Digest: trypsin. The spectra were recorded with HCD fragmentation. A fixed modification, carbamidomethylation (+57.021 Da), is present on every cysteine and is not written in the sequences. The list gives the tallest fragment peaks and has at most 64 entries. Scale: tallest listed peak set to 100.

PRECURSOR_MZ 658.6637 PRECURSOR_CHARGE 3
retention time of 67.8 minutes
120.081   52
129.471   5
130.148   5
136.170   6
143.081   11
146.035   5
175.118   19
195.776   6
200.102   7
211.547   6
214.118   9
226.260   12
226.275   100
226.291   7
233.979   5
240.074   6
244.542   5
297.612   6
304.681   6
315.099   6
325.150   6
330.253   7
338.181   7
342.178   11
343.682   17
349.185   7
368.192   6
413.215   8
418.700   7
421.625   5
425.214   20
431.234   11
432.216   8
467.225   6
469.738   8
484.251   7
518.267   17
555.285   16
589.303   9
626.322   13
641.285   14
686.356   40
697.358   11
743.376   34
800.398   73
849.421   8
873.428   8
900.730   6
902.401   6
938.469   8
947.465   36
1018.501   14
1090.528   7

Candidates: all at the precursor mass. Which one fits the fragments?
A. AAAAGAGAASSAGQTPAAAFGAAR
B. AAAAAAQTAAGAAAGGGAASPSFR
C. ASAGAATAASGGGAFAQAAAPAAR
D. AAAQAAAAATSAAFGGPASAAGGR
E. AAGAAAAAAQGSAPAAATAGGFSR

The answer is AAAQAAAAATSAAFGGPASAAGGR, option D. Compare the matched b and y ions: 5 for A, 7 for B, 1 for C, 18 for D and 8 for E.

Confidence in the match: 99%
Ions assigned: 120.081 = F immonium, 143.081 = b2, 175.118 = y1, 200.102 = AQ internal, 214.118 = b3, 325.150 = b4-NH3, 342.178 = b4, 343.682 = y8++, 413.215 = b5, 431.234 = y5, 467.225 = b6-NH3, 484.251 = b6, 518.267 = y6, 555.285 = b7, 589.303 = y7, 626.322 = b8, 686.356 = y8, 697.358 = b9, 743.376 = y9, 800.398 = y10, 938.469 = b12-H2O, 947.465 = y11, 1018.501 = y12